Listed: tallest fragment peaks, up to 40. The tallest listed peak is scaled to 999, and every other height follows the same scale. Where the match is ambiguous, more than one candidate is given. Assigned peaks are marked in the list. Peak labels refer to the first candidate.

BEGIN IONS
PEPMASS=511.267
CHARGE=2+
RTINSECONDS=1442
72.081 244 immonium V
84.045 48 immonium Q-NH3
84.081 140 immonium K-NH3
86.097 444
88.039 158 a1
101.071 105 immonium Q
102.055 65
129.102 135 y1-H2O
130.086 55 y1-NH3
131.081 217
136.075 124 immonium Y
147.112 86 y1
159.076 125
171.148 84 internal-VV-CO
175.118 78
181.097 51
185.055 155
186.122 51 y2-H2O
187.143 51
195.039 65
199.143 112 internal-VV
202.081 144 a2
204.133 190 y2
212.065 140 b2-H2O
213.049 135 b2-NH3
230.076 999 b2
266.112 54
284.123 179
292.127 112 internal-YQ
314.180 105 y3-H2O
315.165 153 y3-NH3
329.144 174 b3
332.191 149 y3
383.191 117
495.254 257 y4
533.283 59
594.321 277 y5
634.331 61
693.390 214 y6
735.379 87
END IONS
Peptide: DNVVVYQGK
Reliability: 0.99
Matched intensity: 71%
Bond coverage: 7 of 8
From protein: Translation initiation factor IF-2 (infB, A0A0K2GJQ7)
Protein positions: 782-790
Measured neutral mass: 1020.519 Da

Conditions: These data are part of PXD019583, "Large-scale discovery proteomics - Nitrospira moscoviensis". The specimen is from Nitrospira moscoviensis. Conditions of this sample: run type: fraction series; strain: M-1; genome: NZ_CP011801.1; material: cells; medium: NOB mineral salts medium with nitrite; setting: membrane bioreactor, steady state; extract: soluble protein fraction, high pH reversed-phase fractionated; fraction: high pH fraction 2. Digestion enzyme: trypsin. Measurements were performed with Q Exactive as the instrument.